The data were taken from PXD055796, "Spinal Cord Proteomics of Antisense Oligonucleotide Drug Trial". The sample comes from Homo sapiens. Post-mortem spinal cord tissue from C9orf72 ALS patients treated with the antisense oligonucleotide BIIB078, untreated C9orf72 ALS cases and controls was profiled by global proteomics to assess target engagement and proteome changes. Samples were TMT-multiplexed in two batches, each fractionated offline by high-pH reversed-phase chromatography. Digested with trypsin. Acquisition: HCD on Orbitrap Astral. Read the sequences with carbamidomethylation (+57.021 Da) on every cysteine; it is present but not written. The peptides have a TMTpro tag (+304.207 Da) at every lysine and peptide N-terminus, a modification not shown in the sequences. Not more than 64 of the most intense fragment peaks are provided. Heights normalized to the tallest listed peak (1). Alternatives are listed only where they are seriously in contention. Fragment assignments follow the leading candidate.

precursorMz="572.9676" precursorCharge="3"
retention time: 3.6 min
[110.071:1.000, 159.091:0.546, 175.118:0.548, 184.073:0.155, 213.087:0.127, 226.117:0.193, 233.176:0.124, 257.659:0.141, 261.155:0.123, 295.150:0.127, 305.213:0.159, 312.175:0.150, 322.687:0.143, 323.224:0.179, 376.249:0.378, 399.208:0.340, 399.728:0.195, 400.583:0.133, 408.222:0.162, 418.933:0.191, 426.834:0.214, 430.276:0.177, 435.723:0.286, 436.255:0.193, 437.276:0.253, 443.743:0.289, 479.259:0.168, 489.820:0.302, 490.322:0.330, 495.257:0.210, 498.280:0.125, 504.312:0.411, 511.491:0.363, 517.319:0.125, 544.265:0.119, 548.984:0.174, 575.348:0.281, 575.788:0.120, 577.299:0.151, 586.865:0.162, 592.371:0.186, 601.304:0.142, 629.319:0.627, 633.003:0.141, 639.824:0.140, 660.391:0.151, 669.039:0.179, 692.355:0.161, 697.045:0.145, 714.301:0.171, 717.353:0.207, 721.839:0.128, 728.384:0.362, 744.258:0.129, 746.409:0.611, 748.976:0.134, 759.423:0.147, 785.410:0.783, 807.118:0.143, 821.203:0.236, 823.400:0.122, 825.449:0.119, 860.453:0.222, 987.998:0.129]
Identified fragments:
* 110.071 = imm(H)
* 159.091 = imm(W)
* 175.118 = y1
* 295.150 = y2-NH3
* 305.213 = tag ion
* 312.175 = y2
* 376.249 = b1
* 399.208 = y3
* 498.280 = y4
* 504.312 = b2
* 575.348 = b3
* 629.319 = y5
* 728.384 = y6
* 746.409 = b5
* 785.410 = y7
Possible sequences:
#1 AQANGWGVMVSHR, probability 99%
Modifications: only the fixed ones; Chemical formula: C68[13C]7H118N22[15N]2O20S; Monoisotopic mass: 1715.8850 Da; Precursor mass error: -2.4 ppm; Intensity explained: 43%; Backbone bonds with an ion: 11 of 12; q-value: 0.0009; Taxon: Homo sapiens; Precursor neutral mass: 1715.881 Da